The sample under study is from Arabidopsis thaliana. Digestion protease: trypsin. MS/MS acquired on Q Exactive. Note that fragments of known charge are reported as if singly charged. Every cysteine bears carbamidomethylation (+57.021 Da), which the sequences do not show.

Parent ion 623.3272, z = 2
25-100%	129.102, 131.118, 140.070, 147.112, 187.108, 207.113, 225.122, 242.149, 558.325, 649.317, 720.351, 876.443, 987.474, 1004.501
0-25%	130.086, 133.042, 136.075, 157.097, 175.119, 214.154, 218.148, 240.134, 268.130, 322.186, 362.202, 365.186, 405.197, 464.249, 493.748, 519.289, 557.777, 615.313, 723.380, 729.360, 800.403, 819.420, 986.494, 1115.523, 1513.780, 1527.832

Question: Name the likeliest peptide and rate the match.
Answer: LQQGVAPFEEK
Conf.: very strong

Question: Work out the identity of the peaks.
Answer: {"147.11": "y1 +K", "405.20": "y3 +EE", "649.32": "y5 +PF", "720.35": "y6 +A", "819.42": "y7 +V", "876.44": "y8 +G", "1004.50": "y9 +Q", "242.15": "b2 +LQ", "129.10": "y1-H2O", "130.09": "y1-NH3", "986.49": "y9-H2O", "987.47": "y9-NH3", "493.75": "y9-H2O 2+", "1115.52": "y10-NH3", "557.78": "y10-H2O 2+", "225.12": "b2-NH3", "214.15": "a2", "157.10": "internal GV"}

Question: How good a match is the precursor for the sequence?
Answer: The m/z calculates to 623.3273, so the error is -0.2 ppm.

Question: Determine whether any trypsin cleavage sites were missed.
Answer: No missed sites.